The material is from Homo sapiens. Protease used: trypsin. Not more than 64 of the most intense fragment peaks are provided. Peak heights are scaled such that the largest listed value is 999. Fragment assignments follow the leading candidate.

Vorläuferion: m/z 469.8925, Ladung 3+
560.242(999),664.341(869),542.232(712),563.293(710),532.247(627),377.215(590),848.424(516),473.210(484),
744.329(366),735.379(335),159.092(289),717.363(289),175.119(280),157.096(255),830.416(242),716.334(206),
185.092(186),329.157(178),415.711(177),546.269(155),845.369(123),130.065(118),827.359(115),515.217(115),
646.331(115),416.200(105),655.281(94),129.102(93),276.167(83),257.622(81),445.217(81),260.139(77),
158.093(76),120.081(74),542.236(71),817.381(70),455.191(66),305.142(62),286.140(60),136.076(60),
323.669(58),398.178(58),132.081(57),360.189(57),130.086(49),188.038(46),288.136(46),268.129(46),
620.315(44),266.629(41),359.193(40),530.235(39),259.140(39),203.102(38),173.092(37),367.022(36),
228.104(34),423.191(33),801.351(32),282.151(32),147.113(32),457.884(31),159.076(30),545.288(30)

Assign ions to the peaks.
175.12: y1, 276.17: y2, 377.22: y3, 563.29: y4, 282.15: y4++, 664.34: y5, 735.38: y6, 848.42: y7, 329.16: b3, 473.21: b5, 560.24: b6, 744.33: b8, 845.37: b9, 423.19: b9++, 158.09: y1-NH3, 259.14: y2-NH3, 360.19: y3-NH3, 545.29: y4-H2O, 546.27: y4-NH3, 646.33: y5-H2O, 323.67: y5-H2O++, 717.36: y6-H2O, 830.42: y7-H2O, 415.71: y7-H2O++, 416.20: y7-NH3++, 398.18: b4-H2O, 228.10: b5-H2O++, 542.23: b6-H2O, 655.28: b7-H2O, 827.36: b9-H2O, 445.22: a5, 532.25: a6, 716.33: a8, 817.38: a9, 157.10: int(P[+15.9949]A-CO), 173.09: int(AT), 185.09: int(P[+15.9949]A), 203.10: int(TT), 260.14: int(TW-CO), 268.13: int(P[+15.9949]AT-H2O), 286.14: int(P[+15.9949]AT), 288.14: int(TW), 159.09: W immonium

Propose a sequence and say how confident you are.
RGDSGSP[+15.9949]ATWTTR
Confidence in the match: probable

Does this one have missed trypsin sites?
Number missed: 1, directly after R1.

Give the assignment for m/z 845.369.
At m/z 845.369 the ion is b9, which denotes the first 9 residues (RGDSGSPAT), charge 1+.